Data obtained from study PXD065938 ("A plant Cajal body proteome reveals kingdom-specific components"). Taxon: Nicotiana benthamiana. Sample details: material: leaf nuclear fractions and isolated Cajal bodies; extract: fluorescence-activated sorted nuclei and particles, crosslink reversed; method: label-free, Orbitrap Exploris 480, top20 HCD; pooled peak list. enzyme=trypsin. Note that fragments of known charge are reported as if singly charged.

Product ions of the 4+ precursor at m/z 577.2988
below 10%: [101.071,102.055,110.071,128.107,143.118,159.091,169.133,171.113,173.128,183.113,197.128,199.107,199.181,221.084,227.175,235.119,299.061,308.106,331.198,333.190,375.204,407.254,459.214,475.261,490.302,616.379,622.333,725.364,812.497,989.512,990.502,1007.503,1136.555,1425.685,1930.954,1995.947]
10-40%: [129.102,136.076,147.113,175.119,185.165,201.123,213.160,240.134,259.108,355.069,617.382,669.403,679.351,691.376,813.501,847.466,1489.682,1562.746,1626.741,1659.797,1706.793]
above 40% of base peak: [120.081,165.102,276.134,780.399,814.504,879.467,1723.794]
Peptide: VLVTGLPHSASWQDLKDHM(+15.99)R 0.90
Modifications: oxidation on M19 | Calculated monoisotopic mass: 2305.1637 Da | Error: +1.0 ppm | Bond coverage: 6 of 19 | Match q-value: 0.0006 | Observed mass: 2305.166 Da | Residues whose order the peaks leave open: V1-L2, V3-L6, S9-D17, H18-M19
Assigned peaks:
* 101.071 = Imm-Q
* 110.071 = Imm-H
* 159.091 = Imm-W
* 175.119 = y1
* 185.165 = a2
* 213.160 = b2
* 459.214 = y3
* 1425.685 = y12-CH4SO
* 1489.682 = y12
* 1562.746 = y13-CH4SO
* 1626.741 = y13
* 1659.797 = y14-CH4SO
* 1723.794 = y14
* 1930.954 = y17-CH4SO